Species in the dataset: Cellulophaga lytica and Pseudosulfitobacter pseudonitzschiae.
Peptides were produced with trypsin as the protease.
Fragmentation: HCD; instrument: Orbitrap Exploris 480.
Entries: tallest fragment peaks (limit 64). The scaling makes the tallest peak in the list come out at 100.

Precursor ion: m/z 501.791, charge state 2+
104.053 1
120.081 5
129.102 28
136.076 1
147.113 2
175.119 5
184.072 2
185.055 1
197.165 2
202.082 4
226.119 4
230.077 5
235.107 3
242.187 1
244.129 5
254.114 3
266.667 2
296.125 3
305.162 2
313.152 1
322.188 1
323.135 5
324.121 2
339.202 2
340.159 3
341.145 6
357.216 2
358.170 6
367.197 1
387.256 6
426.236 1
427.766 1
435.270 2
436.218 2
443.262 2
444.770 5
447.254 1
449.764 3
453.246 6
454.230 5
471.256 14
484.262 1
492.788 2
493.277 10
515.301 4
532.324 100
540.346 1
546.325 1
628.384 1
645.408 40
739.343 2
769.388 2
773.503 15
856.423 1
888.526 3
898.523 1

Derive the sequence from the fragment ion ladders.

The precursor ion at m/z 501.791 carries charge 2+, so its neutral mass is 1001.567 Da.

Start at 19.018 (water plus a proton) and follow the y series from the C-terminus:
y1 175.119: +156.101 = R
y2 322.188: +147.069 = F
y3 435.270: +113.082 = L/I
y4 532.324: +97.054 = P
y5 645.408: +113.084 = L/I
y6 773.503: +128.095 = K
y7 888.526: +115.023 = D
MH+ minus the last y ion: 114.05 = N

Start at 1.007 (a proton) and follow the b series from the N-terminus:
b2 230.077: +229.070 = possibly D + N
b3 358.170: +128.093 = K
b4 471.256: +113.086 = L/I

Match: NDKLPLFR, calculated mass 1001.566 Da. Caveat: nothing in these steps tells L from I.

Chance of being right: 99%
Peak identities: 532.324 = y4; 645.408 = y5; 773.503 = y6; 471.256 = b4; 493.277 = prec-17^2; 341.145 = b3-17; 453.246 = b4-18; 358.170 = b3; 387.256 = y6^2; 230.077 = b2; 175.119 = y1; 454.230 = b4-17; 120.081 = Imm-F; 244.129 = internal DK; 444.770 = y7^2; 202.082 = a2; 515.301 = y4-17; 888.526 = y7; 340.159 = b3-18; 492.788 = prec-18^2; 357.216 = internal DKL; 266.667 = y4^2; 443.262 = a4; 305.162 = y2-17; 435.270 = y3; 628.384 = y5-17; 322.188 = y2; 242.187 = internal KL